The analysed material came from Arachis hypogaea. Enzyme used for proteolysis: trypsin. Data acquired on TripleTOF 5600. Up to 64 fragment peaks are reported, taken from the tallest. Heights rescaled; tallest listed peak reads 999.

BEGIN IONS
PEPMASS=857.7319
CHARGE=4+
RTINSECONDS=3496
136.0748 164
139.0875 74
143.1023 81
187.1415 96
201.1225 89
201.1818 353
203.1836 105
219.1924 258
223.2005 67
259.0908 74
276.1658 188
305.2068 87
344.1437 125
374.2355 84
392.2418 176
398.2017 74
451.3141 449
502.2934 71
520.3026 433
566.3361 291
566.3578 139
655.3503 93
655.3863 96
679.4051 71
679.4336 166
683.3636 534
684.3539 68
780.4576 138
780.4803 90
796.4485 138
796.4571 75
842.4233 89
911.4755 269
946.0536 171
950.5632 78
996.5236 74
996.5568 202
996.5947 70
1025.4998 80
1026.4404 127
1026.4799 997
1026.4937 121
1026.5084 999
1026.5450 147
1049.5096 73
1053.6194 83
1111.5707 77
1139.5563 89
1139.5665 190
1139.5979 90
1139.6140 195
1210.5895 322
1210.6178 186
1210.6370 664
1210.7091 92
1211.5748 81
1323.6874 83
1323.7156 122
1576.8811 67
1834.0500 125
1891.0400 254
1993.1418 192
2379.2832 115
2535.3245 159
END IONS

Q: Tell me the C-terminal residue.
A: Lysine, K.

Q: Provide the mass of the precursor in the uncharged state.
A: The neutral mass is 3426.898 Da, from (m/z − 1.00728) × 4.

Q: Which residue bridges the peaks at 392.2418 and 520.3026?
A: The residue matching the gap of 128.0608 is glutamine (Q), residue mass 128.0586.

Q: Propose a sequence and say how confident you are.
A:
1) [iTRAQ8plex]-SQYLDDIAILTGGTVIREEVGLTLDK[iTRAQ8plex] [secure]

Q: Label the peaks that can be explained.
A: y1 (451.31), y2 (566.34), y3 (679.43), y4 (780.48), y14 (1834.05), y15++ (946.05), y16++ (996.56), b1 (392.24), b2 (520.30), b3 (683.36), b4 (796.45), b5 (911.48), b6 (1026.51), b7 (1139.60), b8 (1210.62), b9 (1323.72), b19 (2379.28), b21 (2535.32), y11-NH3++ (780.46), b2-H2O (502.29), b12-H2O (1576.88), TV internal (201.12), EE internal (259.09), LDD internal (344.14), Y immonium (136.07)

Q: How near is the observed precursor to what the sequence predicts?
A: From the calculated m/z, 857.7341, an error of -2.5 ppm follows.